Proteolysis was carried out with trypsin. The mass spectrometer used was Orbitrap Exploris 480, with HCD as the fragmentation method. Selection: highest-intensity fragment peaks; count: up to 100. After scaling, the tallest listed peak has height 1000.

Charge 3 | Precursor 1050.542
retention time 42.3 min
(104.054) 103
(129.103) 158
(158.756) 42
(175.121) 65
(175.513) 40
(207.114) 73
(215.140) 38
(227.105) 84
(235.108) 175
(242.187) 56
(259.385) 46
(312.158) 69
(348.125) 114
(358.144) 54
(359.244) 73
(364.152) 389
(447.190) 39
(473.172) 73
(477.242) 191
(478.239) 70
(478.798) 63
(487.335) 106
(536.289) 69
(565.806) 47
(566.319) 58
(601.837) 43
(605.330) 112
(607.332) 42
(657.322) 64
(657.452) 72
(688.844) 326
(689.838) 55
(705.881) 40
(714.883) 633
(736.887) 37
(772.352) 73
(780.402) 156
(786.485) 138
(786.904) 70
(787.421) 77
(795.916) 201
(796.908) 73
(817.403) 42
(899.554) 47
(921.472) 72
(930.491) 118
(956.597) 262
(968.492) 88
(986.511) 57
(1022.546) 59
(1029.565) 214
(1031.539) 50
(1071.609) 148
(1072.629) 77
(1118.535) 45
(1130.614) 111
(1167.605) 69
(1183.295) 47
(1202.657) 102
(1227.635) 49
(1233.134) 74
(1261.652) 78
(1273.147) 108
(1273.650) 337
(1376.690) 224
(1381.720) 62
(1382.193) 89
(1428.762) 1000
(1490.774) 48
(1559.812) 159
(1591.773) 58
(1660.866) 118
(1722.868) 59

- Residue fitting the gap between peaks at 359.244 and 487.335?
  A residue mass of 128.095, that of lysine (K), matches the observed gap of 128.091.

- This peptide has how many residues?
  28 residues in total.

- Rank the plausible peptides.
  YAELKPDIVTMDITMPEMDGIEAVKAIR, near certain

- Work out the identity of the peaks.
  - Imm-M, 104.054
- y1, 175.121
- a2, 207.114
- IT internal, 215.140
- PE internal, 227.105
- b2, 235.108
- LK internal, 242.187
- TMD internal, 348.125
- MPE internal, 358.144
- y3, 359.244
- b3, 364.152
- VTMD internal, 447.190
- PEMD internal, 473.172
- b4, 477.242
- y9^2, 478.798
- y4, 487.335
- b10^2, 565.806
- y11^2, 601.837
- b5, 605.330
- y6, 657.452
- b12^2, 688.844
- y13-H2O^2, 705.881
- y13^2, 714.883
- y14^2, 780.402
- y7, 786.485
- b14-H2O^2, 786.904
- b14^2, 795.916
- b7, 817.403
- y8, 899.554
- b8, 930.491
- y9, 956.597
- b9, 1029.565
- y10, 1071.609
- b10, 1130.614
- y11, 1202.657
- b11, 1261.652
- y23^2, 1273.147
- b12, 1376.690
- y13, 1428.762
- y14, 1559.812
- y15, 1660.866

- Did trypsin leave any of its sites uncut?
  1 missed, following K25.

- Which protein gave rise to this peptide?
  Stage 0 sporulation protein A homolog (SAMN02745219_01559, A0A1M6FV12, Desulfofundulus thermosubterraneus), residues 43 to 70.

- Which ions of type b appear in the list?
  b2, b3, b4, b5, b7, b8, b9, b10, b11, b12 and b14.